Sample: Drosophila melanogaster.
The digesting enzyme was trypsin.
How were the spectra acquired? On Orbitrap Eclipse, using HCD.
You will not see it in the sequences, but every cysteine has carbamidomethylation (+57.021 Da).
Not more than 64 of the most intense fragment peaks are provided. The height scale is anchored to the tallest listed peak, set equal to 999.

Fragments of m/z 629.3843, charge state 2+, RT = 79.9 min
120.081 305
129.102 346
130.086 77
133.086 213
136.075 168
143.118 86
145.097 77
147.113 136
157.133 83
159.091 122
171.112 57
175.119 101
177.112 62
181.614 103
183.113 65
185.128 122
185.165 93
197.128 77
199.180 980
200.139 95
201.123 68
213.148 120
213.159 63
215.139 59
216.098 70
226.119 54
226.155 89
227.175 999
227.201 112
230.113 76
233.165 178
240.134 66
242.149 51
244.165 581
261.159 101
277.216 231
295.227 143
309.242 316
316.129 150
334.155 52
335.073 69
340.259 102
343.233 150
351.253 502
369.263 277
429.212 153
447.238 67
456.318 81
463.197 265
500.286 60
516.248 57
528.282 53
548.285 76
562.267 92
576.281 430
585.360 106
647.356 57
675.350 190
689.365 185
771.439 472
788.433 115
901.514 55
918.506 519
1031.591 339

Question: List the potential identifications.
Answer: LLIFWEIVPK - firm, 99%

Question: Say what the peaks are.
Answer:
| m/z | ion |
|---|---|
| 147.113 | y_1+ |
| 244.165 | y_2+ |
| 343.233 | y_3+ |
| 456.318 | y_4+ |
| 585.360 | y_5+ |
| 771.439 | y_6+ |
| 918.506 | y_7+ |
| 1031.591 | y_8+ |
| 227.175 | b_2+ |
| 340.259 | b_3+ |
| 129.102 | y_1-H2O+ |
| 130.086 | y_1-NH3+ |
| 226.155 | y_2-H2O+ |
| 199.180 | a_2+ |
| 185.165 | IV-CO internal |
| 197.128 | VP internal |
| 213.159 | IV internal |
| 233.165 | IF-CO internal |
| 261.159 | IF internal |
| 316.129 | WE internal |
| 334.155 | FW internal |
| 429.212 | WEI internal |
| 447.238 | IFW internal |
| 463.197 | FWE internal |
| 528.282 | WEIV internal |
| 576.281 | IFWE internal |
| 120.081 | imm(F) |
| 159.091 | imm(W) |

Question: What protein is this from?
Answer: Coatomer subunit beta (betaCOP, P45437), residues 76 to 85.

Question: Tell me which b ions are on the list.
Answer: b2 and b3.